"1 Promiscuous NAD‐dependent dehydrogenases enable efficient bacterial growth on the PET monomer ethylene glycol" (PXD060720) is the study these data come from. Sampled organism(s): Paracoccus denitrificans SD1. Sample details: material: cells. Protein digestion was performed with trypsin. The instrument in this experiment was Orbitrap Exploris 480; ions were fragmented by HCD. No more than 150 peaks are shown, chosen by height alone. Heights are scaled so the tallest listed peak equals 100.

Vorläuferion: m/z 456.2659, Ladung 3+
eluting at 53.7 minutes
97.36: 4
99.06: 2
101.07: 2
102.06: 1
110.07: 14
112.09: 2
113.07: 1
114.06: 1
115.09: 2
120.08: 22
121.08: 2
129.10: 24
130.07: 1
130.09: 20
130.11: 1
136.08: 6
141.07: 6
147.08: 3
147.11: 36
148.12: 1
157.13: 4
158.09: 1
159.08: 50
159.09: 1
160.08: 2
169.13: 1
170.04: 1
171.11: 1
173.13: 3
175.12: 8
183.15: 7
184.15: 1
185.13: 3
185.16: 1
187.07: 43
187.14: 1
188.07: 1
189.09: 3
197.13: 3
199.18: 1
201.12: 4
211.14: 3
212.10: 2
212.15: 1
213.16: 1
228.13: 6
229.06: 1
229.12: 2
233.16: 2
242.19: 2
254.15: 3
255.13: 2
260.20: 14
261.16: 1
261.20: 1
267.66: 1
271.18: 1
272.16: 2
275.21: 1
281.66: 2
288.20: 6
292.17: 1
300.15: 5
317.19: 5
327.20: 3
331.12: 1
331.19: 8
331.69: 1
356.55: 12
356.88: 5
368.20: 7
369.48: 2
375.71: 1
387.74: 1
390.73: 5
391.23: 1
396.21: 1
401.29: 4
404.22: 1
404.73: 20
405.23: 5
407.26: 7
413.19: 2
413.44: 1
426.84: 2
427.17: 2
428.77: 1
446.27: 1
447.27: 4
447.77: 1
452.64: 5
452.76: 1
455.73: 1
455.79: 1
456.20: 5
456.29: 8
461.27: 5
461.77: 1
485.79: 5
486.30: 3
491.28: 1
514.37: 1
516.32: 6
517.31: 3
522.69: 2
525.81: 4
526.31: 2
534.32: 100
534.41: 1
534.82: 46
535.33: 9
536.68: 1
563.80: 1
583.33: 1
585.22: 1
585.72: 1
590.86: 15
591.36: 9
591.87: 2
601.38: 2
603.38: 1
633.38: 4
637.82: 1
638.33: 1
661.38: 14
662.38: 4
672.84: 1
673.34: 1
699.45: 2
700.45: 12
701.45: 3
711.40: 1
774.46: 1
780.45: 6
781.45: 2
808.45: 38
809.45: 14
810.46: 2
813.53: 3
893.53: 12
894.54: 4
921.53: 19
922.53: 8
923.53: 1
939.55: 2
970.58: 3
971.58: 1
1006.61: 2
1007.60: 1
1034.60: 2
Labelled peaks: imm(R-NH3) at 112.09, imm(F) at 120.08, imm(F) isotope at 121.08, y1-H2O at 129.10, y1-NH3 at 130.09, y1-H2O isotope at 130.11, y1 at 147.11, y1 isotope at 148.12, int. AL-CO at 157.13, a2 at 159.08, a2 isotope at 160.08, int. PV-CO at 169.13, int. LP-CO at 183.15, int. LP-CO isotope at 184.15, int. AL at 185.13, b2 at 187.07, b2 isotope at 188.07, int. PV at 197.13, int. LP at 211.14, int. PN at 212.10, int. LP isotope at 212.15, int. FI-CO at 233.16, y2-H2O at 242.19, y2 at 260.20, int. FI at 261.16, y2 isotope at 261.20, a3 at 272.16, b3 at 300.15, y9 3+ at 356.55, y9 3+ isotope at 356.88, int. PNR at 368.20, y3 at 407.26, y7 2+ at 428.77, y8 2+ at 485.79, y8 2+ isotope at 486.30, y9-NH3 2+ at 525.81, y9-NH3 2+ isotope at 526.31, y9 2+ at 534.32, y9 2+ isotope at 534.82, y9 2+ 2nd isotope at 535.33, y10 2+ at 590.86, y10 2+ isotope at 591.36, y10 2+ 2nd isotope at 591.87, y5 at 603.38, int. PNRPPV at 661.38, int. PNRPPV isotope at 662.38, y8 at 970.58, y8 isotope at 971.58
Proposed sequence: DALPNRPPVFIK
Match confidence: 99%
Mods: none; Monoisotopic mass: 1365.7769 Da; Mass error: -0.7 ppm; Matched intensity: 59%; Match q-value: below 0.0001; From protein: Dihydroorotate dehydrogenase (quinone) (Pden_2884, A1B624); Organism: Paracoccus denitrificans; Measured neutral mass: 1365.776 Da